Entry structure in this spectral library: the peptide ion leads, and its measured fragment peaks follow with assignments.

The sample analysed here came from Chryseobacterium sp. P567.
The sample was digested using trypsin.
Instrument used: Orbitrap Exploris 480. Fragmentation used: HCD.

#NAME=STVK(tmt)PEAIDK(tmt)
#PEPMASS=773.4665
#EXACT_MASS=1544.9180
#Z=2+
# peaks
1391.807  36,
1390.809  35,
1389.802  25,
1388.800  15,
1387.801  8,
1379.527  2,
1373.795  6,
1371.786  4,
1316.767  8,
1188.667  5,
1170.655  23 (b9),
1164.863  3,
1104.663  3,
1102.660  2,
1055.635  6 (b8),
942.549  7 (b7),
901.517  88 (y6),
883.512  4 (y6-H2O),
872.527  2,
871.507  10 (b6),
804.467  6 (y5),
786.458  2 (y5-H2O),
764.970  2,
764.458  12 (parent-H2O^2),
758.465  4,
755.431  4,
751.461  4,
745.447  6,
741.415  3,
729.953  5 (y9^2),
702.405  36,
701.418  2,
695.406  2,
684.401  5,
679.426  14 (y8^2),
675.422  18 (y4),
674.414  7,
645.413  73 (b4),
629.892  33 (y7^2),
627.406  2 (b4-H2O),
617.417  17 (a4),
604.389  8 (y3),
603.332  6,
592.708  2,
586.380  5 (y3-H2O),
573.365  5,
554.298  2,
537.268  2,
491.302  13 (y2),
489.289  29,
482.488  2,
472.315  4,
471.316  2,
471.277  7,
457.331  2 (internal VK(tmt)),
436.221  3,
425.253  2,
386.261  5,
376.276  62 (y1),
358.230  5,
330.272  3,
321.198  14,
320.896  2,
313.245  3,
303.188  2,
288.618  2,
288.481  2,
285.157  6,
283.141  2,
270.146  3 (b3-H2O),
248.182  2,
230.170  73 (cleaved tag),
220.150  3,
212.103  3,
202.078  100,
189.087  3 (b2),
177.308  2,
173.150  3,
171.112  2,
156.123  2,
155.126  2,
154.647  3,
154.536  2,
148.036  2,
143.118  2,
142.567  2
Estimated probability: 99%

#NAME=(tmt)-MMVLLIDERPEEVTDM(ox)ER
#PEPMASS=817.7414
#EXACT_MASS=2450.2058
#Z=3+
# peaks
1844.887  2,
1843.907  1,
1174.637  2 (b8),
1168.507  1,
1147.542  3,
1139.050  1 (b17^2),
1121.476  5 (y9),
1115.547  12,
1115.045  3,
1107.049  3,
1093.550  1,
1079.528  2,
1057.477  14 (y9-CH4SO),
1045.991  1,
1045.597  29 (b7),
1042.528  1,
1014.508  5,
1014.007  3,
1001.514  19 (b15^2 iso1),
1001.013  14 (b15^2),
987.017  5,
980.986  1,
956.430  7,
948.487  2,
944.004  2,
930.575  5 (b6),
930.000  1,
928.434  1,
898.952  2,
895.378  1 (y7),
892.975  3 (b13^2),
879.480  2,
878.979  1,
843.441  4 (b12^2),
842.408  1,
831.383  3 (y7-CH4SO),
829.950  2,
829.446  1,
811.742  1 (parent-H2O^3),
796.742  100 (parent-CH4SO^3 iso1),
796.408  52 (parent-CH4SO^3),
790.738  2,
782.066  2,
778.920  3 (b11^2),
777.405  2,
767.730  5,
766.339  2 (y6),
764.924  1,
704.402  20 (b4),
703.814  20 (y11^2),
702.341  3 (y6-CH4SO),
696.311  2,
694.807  2 (y11-H2O^2),
671.814  48 (y11-CH4SO^2),
665.874  7 (b9^2),
663.308  3,
662.807  3,
651.876  2,
645.376  1,
641.289  1,
639.292  2 (y10^2),
628.795  3,
607.292  5 (y10-CH4SO^2),
603.273  2 (y5-CH4SO),
598.781  2,
591.319  16 (b3),
563.324  3 (a3),
529.243  2,
492.250  11 (b2),
464.255  2 (a2),
451.196  7 (y3),
433.296  1,
432.220  1,
387.198  19 (y3-CH4SO),
376.275  3,
361.210  10 (b1),
359.168  1,
356.144  2 (internal PEE),
333.215  4 (a1),
304.161  3 (y2),
288.143  1,
287.135  2 (y2-NH3),
286.150  5 (y2-H2O),
269.124  5,
251.114  1,
245.077  1,
230.170  14 (cleaved tag),
227.102  2,
202.077  8,
199.108  2,
188.159  1,
175.119  17 (y1),
158.092  3 (y1-NH3),
136.076  2,
120.080  1,
116.179  1,
116.070  2,
115.086  2,
112.087  3 (imm(R-NH3)),
110.071  2
Estimated probability: 99%

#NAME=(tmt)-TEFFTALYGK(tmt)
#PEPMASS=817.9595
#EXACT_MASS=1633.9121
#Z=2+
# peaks
1481.789  4,
1477.804  44,
1476.789  33,
1462.828  4,
1460.778  7,
1459.766  4,
1405.763  12,
1304.707  4 (y9),
1292.732  11,
1259.688  5,
1205.634  4,
1202.628  7 (b8),
1198.670  12,
1193.660  13,
1175.664  8 (y8),
1146.625  8,
1143.651  4,
1098.641  4,
1046.591  7,
1044.623  8,
1040.555  4,
1039.565  17 (b7),
1029.618  6,
1028.596  9 (y7),
1011.562  4 (y7-NH3),
995.490  5,
933.507  15,
926.479  20 (b6),
923.609  6,
916.534  16,
912.568  8,
908.472  5 (b6-H2O),
888.535  4,
882.410  4,
881.527  12 (y6),
876.481  3,
855.443  12 (b5),
852.575  10,
809.479  5,
808.961  10 (parent-H2O^2),
795.948  5,
794.940  4,
783.340  4,
780.481  11 (y5),
759.490  3,
754.499  4,
754.392  12 (b4),
753.507  16,
747.453  6,
726.401  7 (a4),
719.463  5,
709.443  12 (y4),
702.477  9,
697.481  6,
691.435  4 (y4-H2O),
640.423  11,
618.399  6,
612.428  5,
607.328  14 (b3),
606.382  4,
605.348  4,
596.360  20 (y3),
591.370  18,
590.407  5,
589.392  15,
584.398  4,
579.331  5 (a3),
546.379  3,
490.322  13,
489.359  9,
477.324  5,
460.260  19 (b2),
442.322  19,
437.251  17,
433.298  22 (y2),
432.265  5 (a2),
430.287  4,
414.328  5,
391.286  4,
377.235  8,
376.276  34 (y1),
349.244  5,
343.254  27,
331.218  9 (b1),
321.156  5,
315.260  12,
303.223  4 (a1),
248.180  19,
230.170  100 (cleaved tag),
229.167  4,
202.078  30,
188.159  8,
186.153  3,
175.156  6,
175.119  16,
173.149  6,
159.091  17,
136.076  20 (imm(Y)),
120.081  17 (imm(F)),
110.071  18
Estimated probability: 99%

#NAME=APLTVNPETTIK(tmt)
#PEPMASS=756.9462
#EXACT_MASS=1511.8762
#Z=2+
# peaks
1358.697  2,
1356.690  3,
1355.684  2,
1344.788  3 (y10),
1231.708  8 (y9),
1141.634  2,
1130.659  12 (y8),
1068.581  1,
1042.560  3,
1031.591  40 (y7),
1014.566  5 (y7-NH3),
1013.580  3 (y7-H2O),
1009.493  1,
917.548  100 (y6),
916.548  1,
899.537  5 (y6-H2O),
881.527  1,
873.520  2,
820.496  9 (y5),
802.488  3 (y5-H2O),
762.436  1,
725.408  2,
724.919  1,
723.926  1,
719.423  1,
691.454  24 (y4),
644.343  1,
596.341  6 (b6),
592.295  2,
590.407  18 (y3),
583.289  2,
579.314  1 (b6-NH3),
578.329  2 (b6-H2O),
568.344  1 (a6),
561.304  2,
551.319  1,
533.308  2,
525.303  3 (internal PLTVN),
525.231  3,
514.290  1,
508.277  2,
507.292  2 (y7-H2O^2),
505.317  2,
489.359  16 (y2),
482.296  4 (b5),
473.328  1,
464.286  9 (b5-H2O),
462.234  3,
459.278  5 (y6^2),
454.302  7 (a5),
450.273  2 (y6-H2O^2),
442.193  1 (internal NPET),
436.291  5,
435.224  4,
429.198  2 (internal PETT),
424.184  1,
411.260  4 (internal PLTV),
411.188  3,
410.275  2,
395.168  1,
393.249  8,
391.234  2,
383.264  2,
383.229  16 (b4),
376.275  38 (y1),
367.233  1,
365.253  2,
365.218  23 (b4-H2O),
355.234  3 (a4),
351.203  2,
341.146  2 (internal NPE),
339.202  2,
338.207  2,
328.149  3 (internal PET),
315.166  4 (internal TVN),
312.192  14 (internal PLT),
310.140  1 (internal PET-H2O),
296.196  2,
294.181  21 (internal PLT-H2O),
282.181  9 (b3),
270.144  2,
268.166  2,
264.170  7 (b3-H2O),
230.170  15 (cleaved tag),
227.102  3 (internal PE),
215.139  3 (internal LT),
214.119  1 (internal VN),
212.103  2 (internal NP),
211.144  10 (internal PL),
202.077  10,
201.123  4 (internal TV),
199.108  2 (internal PE-CO),
197.128  1 (internal LT-H2O),
183.149  8 (internal PL-CO),
173.149  2,
173.128  4 (internal TV-CO),
169.097  22 (b2),
141.102  14 (a2),
114.623  2,
110.071  1
Estimated probability: 99%